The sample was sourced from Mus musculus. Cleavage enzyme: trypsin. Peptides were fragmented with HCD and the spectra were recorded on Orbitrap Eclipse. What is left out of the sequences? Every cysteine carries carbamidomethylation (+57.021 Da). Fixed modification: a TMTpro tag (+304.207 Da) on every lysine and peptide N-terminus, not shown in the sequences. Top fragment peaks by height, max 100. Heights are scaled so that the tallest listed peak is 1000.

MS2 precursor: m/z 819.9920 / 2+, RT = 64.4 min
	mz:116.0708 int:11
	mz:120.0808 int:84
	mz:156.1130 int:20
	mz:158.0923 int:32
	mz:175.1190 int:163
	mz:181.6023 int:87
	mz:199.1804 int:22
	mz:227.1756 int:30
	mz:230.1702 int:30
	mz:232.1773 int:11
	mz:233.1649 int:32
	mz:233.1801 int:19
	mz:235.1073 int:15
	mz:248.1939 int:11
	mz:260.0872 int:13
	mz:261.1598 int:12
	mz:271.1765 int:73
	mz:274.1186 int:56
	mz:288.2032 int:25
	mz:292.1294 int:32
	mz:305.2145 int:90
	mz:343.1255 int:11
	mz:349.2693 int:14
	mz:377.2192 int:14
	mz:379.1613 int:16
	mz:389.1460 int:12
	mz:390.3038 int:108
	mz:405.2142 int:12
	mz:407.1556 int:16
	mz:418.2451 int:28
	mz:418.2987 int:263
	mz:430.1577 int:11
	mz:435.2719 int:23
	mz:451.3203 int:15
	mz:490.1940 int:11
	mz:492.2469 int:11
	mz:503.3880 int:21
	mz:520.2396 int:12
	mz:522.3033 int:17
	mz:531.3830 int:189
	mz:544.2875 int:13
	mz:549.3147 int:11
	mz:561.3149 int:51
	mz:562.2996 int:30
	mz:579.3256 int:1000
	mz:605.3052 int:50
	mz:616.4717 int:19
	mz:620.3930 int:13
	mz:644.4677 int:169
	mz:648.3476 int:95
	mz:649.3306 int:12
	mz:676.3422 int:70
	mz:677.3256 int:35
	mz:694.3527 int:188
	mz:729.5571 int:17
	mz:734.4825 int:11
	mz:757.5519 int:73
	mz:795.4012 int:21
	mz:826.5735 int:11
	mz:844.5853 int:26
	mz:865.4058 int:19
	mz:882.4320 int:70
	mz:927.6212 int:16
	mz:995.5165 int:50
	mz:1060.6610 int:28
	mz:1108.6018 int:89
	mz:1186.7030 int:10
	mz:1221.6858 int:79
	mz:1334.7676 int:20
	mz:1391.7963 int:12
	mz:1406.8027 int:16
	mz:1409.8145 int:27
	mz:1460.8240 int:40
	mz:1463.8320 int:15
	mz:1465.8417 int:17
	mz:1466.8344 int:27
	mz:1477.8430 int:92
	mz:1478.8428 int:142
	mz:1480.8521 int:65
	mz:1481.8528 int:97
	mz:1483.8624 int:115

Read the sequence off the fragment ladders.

The precursor's neutral mass is 1637.969 Da, given m/z 819.9920 and charge 2+.

The y-ion series, read from the C-terminus, with a start of 19.018 (water plus a proton):
y1 175.1190: +156.1012 = R
y2 288.2032: +113.0842 = L/I
y3 435.2719: +147.0687 = F
y4 522.3033: +87.0314 = S
y5 579.3256: +57.0223 = G
y6 694.3527: +115.0271 = tentatively D
y7 795.4012: +101.0485 = T
y8 882.4320: +87.0308 = S
y9 995.5165: +113.0845 = L/I
y10 1108.6018: +113.0853 = L/I
y11 1221.6858: +113.0840 = L/I
Going from the last y ion to the whole peptide (MH+): 417.29 = L/I with the terminal +304.21

The b-ion series, read from the N-terminus, with a start of 1.007 (one proton):
b1 418.2987: +417.2914 = L/I with the terminal +304.21
b2 531.3830: +113.0843 = L/I
b3 644.4677: +113.0847 = L/I
b4 757.5519: +113.0842 = L/I
b5 844.5853: +87.0334 = S
b7 1060.6610: +216.0757 = a gap consistent with D + T, or E + S

Reading, N- to C-terminus: LLLLST<gap 115.0271>GSFLR (unresolved stretches are given as masses). L is written for L/I.

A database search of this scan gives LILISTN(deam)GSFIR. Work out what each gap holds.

The gap of 115.0271 is N(deam), calculated 115.027.
Whole peptide: calculated 1637.968 Da, measured 1637.969.

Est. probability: 99%
What each peak is: 175.1190 y1; 288.2032 y2; 435.2719 y3; 522.3033 y4; 579.3256 y5; 694.3527 y6; 795.4012 y7; 882.4320 y8; 995.5165 y9; 1108.6018 y10; 1221.6858 y11; 418.2987 b1; 531.3830 b2; 644.4677 b3; 757.5519 b4; 844.5853 b5; 1060.6610 b7; 158.0923 y1-NH3; 271.1765 y2-NH3; 418.2451 y3-NH3; 561.3149 y5-H2O; 562.2996 y5-NH3; 676.3422 y6-H2O; 677.3256 y6-NH3; 865.4058 y8-NH3; 826.5735 b5-H2O; 927.6212 b6-H2O; 1186.7030 b9-H2O; 390.3038 a1; 503.3880 a2; 616.4717 a3; 729.5571 a4; 199.1804 int IL-CO; 227.1756 int IL; 233.1649 int FI-CO; 235.1073 int SF; 260.0872 int N(deam)GS; 261.1598 int FI; 274.1186 int GSF-H2O; 292.1294 int GSF; 405.2142 int GSFI; 407.1556 int N(deam)GSF; 120.0808 imm F; 305.2145 whole tag